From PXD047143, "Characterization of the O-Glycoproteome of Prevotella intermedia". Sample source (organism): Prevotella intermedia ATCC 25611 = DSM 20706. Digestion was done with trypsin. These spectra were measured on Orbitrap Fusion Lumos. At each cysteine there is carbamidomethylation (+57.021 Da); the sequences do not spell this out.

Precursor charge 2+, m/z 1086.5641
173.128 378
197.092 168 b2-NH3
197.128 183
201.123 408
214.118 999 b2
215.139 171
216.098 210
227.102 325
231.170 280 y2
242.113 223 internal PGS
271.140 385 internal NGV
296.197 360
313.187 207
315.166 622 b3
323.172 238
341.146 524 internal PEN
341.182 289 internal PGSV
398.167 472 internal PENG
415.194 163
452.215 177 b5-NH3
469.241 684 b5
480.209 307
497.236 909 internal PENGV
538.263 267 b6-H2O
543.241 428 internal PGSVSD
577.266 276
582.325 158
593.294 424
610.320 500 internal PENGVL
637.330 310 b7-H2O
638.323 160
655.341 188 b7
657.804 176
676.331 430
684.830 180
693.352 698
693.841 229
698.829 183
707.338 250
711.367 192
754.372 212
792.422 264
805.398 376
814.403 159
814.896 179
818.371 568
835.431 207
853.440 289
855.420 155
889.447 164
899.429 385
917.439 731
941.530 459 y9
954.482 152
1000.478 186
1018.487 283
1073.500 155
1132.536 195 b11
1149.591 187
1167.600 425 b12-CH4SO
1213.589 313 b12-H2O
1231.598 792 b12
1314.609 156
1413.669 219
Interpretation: VNTPGSVSDM[Oxidation]KVPENGVLTVL - fairly confident, 90%
Precursor mass error: -0.3 ppm
Backbone bonds with an ion: 7 of 20
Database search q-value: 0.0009
Observed mass: 2171.114 Da
Residues whose order the peaks leave open: V1-N2, P4-G5, S6-V7, S8-K11, P13-T19, V20-L21